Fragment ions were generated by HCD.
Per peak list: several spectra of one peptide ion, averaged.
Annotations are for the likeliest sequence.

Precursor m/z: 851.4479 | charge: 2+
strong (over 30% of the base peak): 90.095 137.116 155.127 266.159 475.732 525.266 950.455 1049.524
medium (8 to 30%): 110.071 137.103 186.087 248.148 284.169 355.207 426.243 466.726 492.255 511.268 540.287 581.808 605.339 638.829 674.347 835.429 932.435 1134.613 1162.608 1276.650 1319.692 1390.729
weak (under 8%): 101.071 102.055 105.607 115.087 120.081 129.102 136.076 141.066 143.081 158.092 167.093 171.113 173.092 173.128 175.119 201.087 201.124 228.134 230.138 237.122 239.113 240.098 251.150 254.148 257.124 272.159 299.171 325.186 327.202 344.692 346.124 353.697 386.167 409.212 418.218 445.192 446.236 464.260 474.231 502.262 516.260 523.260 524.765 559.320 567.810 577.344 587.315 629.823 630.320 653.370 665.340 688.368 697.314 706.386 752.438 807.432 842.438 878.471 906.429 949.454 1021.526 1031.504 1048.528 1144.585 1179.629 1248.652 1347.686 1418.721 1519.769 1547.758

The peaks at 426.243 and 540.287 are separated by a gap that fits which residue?
Between the peaks lies a gap of 114.044, matching asparagine (N), for which the residue mass is 114.043.

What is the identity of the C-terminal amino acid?
Lysine [K].

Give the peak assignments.
y1 at 155.127, y2 at 284.169, y4 at 426.243, y5 at 540.287, y6 at 653.370, y7 at 752.438, b2 at 254.148, b4 at 492.255, b5 at 605.339, b6 at 706.386, b7 at 835.429, b7++ at 418.218, b8 at 950.455, b8++ at 475.732, b9 at 1049.524, b9++ at 525.266, b10 at 1162.608, b10++ at 581.808, b11 at 1276.650, b11++ at 638.829, b12 at 1347.686, b12++ at 674.347, b13 at 1418.721, b14 at 1547.758, y1-H2O at 137.116, y2-H2O at 266.159, y4-NH3 at 409.212, y5-NH3 at 523.260, b2-NH3 at 237.122, b8-H2O++ at 466.726, b9-H2O at 1031.504, b9-H2O++ at 516.260, b11-H2O++ at 629.823, b11-NH3++ at 630.320, b12-H2O++ at 665.340, a3 at 327.202, a4 at 464.260, a5 at 577.344, a7 at 807.432, a9 at 1021.526, a10 at 1134.613, a11 at 1248.652, a12 at 1319.692, a13 at 1390.729, a14 at 1519.769, prec-H2O++ at 842.438, internal-AA-CO at 115.087, internal-AA at 143.081, internal-NA-CO at 158.092, internal-AE-CO at 173.092, internal-NA at 186.087, internal-AE at 201.087, internal-IN at 228.134, internal-TH at 239.113, internal-HL at 251.150, internal-NAA at 257.124, internal-INA at 299.171, internal-TED at 346.124, internal-NAAE at 386.167, internal-TEDV at 445.192, Imm-E at 102.055, Imm-H at 110.071

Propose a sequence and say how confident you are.
SR(+10)THLTEDVINAAEK(+8)
Probability: 98%
Close rivals: none close

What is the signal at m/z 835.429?
m/z 835.429: b7, the first 7 residues (SRTHLTE), charge 1+.

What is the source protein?
D-3-phosphoglycerate dehydrogenase (serA, P0A9T0), residues 61 to 75.

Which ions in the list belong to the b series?
b2, b4, b5, b6, b7, b8, b9, b10, b11, b12, b13 and b14.

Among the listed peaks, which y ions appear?
y1, y2, y4, y5, y6 and y7.